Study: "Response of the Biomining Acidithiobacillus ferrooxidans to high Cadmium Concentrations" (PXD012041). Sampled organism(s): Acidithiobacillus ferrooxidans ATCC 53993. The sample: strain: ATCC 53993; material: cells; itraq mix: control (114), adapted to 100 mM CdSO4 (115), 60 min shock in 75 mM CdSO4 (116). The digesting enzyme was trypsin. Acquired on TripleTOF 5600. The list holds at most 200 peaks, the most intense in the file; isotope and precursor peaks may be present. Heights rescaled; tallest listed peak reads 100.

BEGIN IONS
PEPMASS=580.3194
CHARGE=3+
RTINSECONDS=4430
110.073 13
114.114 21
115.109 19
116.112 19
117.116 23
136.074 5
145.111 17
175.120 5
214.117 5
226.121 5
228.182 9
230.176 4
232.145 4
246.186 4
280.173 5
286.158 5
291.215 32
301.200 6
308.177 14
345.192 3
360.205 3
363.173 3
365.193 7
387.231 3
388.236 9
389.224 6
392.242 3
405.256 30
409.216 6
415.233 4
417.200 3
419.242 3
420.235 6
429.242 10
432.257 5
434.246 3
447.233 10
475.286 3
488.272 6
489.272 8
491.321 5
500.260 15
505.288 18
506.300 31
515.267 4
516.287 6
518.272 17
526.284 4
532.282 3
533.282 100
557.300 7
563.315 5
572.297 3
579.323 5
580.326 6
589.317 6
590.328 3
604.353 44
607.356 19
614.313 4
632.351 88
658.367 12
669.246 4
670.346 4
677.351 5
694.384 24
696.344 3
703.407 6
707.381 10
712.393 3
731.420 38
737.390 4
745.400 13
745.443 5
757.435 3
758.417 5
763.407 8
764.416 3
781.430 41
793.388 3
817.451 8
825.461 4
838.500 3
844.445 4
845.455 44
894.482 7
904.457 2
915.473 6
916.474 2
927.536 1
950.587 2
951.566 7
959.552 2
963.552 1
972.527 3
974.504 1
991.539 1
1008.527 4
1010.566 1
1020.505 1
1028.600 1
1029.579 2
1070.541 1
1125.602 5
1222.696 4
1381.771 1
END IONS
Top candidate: (itraq4)-YGPAVVNISSTTNK(itraq4) [99%]
Formula: C71[13C]6H127N19[15N]2O24
Matched intensity: 66%
Observed mass: 1737.936 Da
Annotated peaks:
114.114  reporter ion
115.109  reporter ion
116.112  reporter ion
117.116  reporter ion
136.074  imm(Y)
214.117  internal-VN
280.173  a1
291.215  y1
308.177  b1
365.193  b2
388.236  y2-NH3
405.256  y2
434.246  a3
489.272  y3-NH3
505.288  a4
506.300  y3
515.267  b4-H2O
533.282  b4
580.326  parent 3+
590.328  y4-NH3
604.353  a5
607.356  y4
632.351  b5
677.351  y5-NH3
694.384  y5
707.381  y13-H2O 2+
731.420  b6
763.407  y6-H2O
764.416  y6-H2O iso1
781.430  y6
845.455  b7
894.482  y7
1008.527  y8
Probable co-eluting peptide: (itraq4)-SQSAPPIAHQFSIGR [z=3] - y1 175.120, y4 432.257, b3 447.233, y5 579.323, b7 825.461, y7 844.445, y8 915.473